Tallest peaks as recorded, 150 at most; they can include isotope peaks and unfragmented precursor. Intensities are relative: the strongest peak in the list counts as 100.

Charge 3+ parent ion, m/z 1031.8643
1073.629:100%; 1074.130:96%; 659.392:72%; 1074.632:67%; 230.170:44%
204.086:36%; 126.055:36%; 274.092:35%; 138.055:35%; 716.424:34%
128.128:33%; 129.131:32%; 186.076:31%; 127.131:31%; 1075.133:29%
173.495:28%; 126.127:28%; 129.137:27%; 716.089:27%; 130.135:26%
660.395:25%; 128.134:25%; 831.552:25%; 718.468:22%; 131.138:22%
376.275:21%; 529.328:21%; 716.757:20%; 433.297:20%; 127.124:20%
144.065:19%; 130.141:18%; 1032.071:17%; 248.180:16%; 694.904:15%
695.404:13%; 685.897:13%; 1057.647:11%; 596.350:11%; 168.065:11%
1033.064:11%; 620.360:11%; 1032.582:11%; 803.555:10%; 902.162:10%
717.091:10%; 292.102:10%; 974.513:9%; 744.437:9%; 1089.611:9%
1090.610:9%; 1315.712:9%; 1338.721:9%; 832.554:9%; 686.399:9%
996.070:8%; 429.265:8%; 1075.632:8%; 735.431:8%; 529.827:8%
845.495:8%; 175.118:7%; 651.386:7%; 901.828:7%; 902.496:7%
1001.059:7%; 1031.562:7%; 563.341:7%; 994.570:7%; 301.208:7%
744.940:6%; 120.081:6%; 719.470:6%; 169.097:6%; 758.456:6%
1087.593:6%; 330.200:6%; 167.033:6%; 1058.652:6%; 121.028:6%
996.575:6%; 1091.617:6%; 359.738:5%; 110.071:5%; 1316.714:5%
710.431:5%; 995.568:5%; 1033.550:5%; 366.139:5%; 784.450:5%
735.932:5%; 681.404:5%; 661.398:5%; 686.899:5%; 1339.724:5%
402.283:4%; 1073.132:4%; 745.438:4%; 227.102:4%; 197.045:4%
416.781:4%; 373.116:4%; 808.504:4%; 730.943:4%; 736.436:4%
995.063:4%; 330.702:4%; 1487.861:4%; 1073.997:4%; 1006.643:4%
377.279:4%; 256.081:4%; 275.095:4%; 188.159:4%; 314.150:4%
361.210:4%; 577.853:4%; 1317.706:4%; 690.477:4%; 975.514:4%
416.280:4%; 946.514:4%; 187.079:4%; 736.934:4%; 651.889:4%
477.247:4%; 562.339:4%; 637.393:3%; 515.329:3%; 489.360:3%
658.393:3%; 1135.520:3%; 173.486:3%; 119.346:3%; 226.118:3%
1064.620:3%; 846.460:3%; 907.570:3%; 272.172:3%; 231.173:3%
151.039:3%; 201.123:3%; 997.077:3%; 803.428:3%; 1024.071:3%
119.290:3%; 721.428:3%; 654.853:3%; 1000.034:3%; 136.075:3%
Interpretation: (+229.16)-MK(+229.16)IPEPFS(+947.32)VPEGK(+229.16)
Conf.: 90%
Competing matches: none
Calculated mass: 3092.5707 Da
Intensity explained: 75%
Bonds covered: 11 of 12
Source protein: NAD(P)(+)--arginine ADP-ribosyltransferase (ART3, A0A4X1SYL8)
Protein positions: 315-327
Neutral mass: 3092.571 Da
Order not shown by the fragments: P4-E5
Peak identities: 376.275 y1 +K(+229.16) | 433.297 y2 +G | 562.339 y3 +E | 659.392 y4 +P | 330.200 y4^2 | 758.456 y5 +V | 845.495 y6 +S | 1089.611 y8 +PF | 1315.712 y10 +PE | 361.210 b1 +(+229.16)-M | 718.468 b2 +K(+229.16) | 359.738 b2^2 | 831.552 b3 +I | 416.280 b3^2 | 1057.647 b5 +PE | 529.328 b5^2 | 577.853 b6^2 +P | 651.386 b7^2 +F | 694.904 b8^2 +S | 1487.861 b9 +V | 744.437 b9^2 | 685.897 b8-18^2 | 735.431 b9-18^2 | 784.450 b10-17^2 | 690.477 a2 | 803.555 a3 | 138.055 HexNAc fragment | 144.065 HexNAc fragment | 168.065 HexNAc-2H2O | 186.076 HexNAc-H2O | 204.086 HexNAc | 274.092 NeuAc-H2O | 292.102 NeuAc | 366.139 HexHexNAc | 716.089 Y0^3 | 1073.629 Y0^2 | 227.102 int. PE | 120.081 immonium F | 230.170 intact tag | 126.127 tag reporter | 127.124 tag reporter | 127.131 tag reporter | 128.128 tag reporter | 128.134 tag reporter | 129.131 tag reporter | 129.137 tag reporter | 130.135 tag reporter | 130.141 tag reporter | 131.138 tag reporter | 187.079 HexNAc-H2O M+1 | 231.173 intact tag M+1 | 275.095 NeuAc-H2O M+1 | 330.702 y4^2 M+1 | 377.279 y1 M+1 | 529.827 b5^2 M+1 | 651.889 b7^2 M+1 | 660.395 y4 M+1 | 661.398 y4 M+2 | 686.399 b8-18^2 M+1 | 686.899 b8-18^2 M+2 | 695.404 b8^2 M+1 | 716.424 Y0^3 M+1 | 716.757 Y0^3 M+2 | 717.091 Y0^3 M+3 | 719.470 b2 M+1 | 735.932 b9-18^2 M+1 | 736.436 b9-18^2 M+2 | 736.934 b9-18^2 M+3 | 744.940 b9^2 M+1 | 745.438 b9^2 M+2 | 832.554 b3 M+1 | 1058.652 b5 M+1 | 1074.130 Y0^2 M+1 | 1074.632 Y0^2 M+2 | 1075.133 Y0^2 M+3 | 1090.610 y8 M+1 | 1091.617 y8 M+2 | 1316.714 y10 M+1 | 1317.706 y10 M+2

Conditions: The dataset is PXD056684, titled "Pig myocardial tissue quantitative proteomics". Sampled organism(s): Sus scrofa domesticus. The sample: strain: Large White; material: myocardial tissue. The digesting enzyme was trypsin. Peptides were fragmented with HCD and the spectra were recorded on Orbitrap Fusion.